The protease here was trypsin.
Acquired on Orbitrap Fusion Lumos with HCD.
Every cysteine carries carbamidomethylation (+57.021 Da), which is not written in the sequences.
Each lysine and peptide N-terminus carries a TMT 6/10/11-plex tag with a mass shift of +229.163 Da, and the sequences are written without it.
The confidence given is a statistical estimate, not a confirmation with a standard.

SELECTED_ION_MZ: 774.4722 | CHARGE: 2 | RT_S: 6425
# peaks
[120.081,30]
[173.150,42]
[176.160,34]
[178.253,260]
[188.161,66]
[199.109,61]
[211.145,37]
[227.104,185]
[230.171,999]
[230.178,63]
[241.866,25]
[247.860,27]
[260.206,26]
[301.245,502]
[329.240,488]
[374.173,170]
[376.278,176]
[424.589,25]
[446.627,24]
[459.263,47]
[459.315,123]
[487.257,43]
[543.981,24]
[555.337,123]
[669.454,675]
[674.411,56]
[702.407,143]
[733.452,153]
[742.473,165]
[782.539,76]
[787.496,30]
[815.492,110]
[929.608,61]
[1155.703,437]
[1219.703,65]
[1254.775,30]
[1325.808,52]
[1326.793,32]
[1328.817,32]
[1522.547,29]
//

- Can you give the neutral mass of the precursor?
  That works out to 1546.930 Da: (m/z − 1.00728) × 2.

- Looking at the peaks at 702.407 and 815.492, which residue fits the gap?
  Observed 113.085, residue mass 113.084, matched to leucine or isoleucine (L/I).

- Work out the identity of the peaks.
  120.081 = immonium F | 230.171 = cleaved tag | 301.245 = a1 | 329.240 = b1 | 374.173 = int PEF | 376.278 = y1 | 459.315 = y2-CH4SO | 487.257 = int PEFL | 555.337 = b3 | 669.454 = y4-CH4SO | 674.411 = a4 | 702.407 = b4 | 733.452 = y4 | 742.473 = precursor-CH4SO^2 | 782.539 = y5-CH4SO | 787.496 = a5 | 815.492 = b5 | 929.608 = y6-CH4SO | 1155.703 = y8-CH4SO | 1219.703 = y8

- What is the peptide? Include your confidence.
  * VPEFLPLM(ox)K (98%)

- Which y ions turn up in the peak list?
  y1, y4 and y8.

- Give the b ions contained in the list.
  b1, b3, b4 and b5.

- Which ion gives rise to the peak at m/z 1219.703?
  m/z 1219.703 = y8; the last 8 residues (PEFLPLMK), charge 1+.

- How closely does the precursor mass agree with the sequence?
  Taking 774.4672 as the calculated m/z, the error equals +6.4 ppm.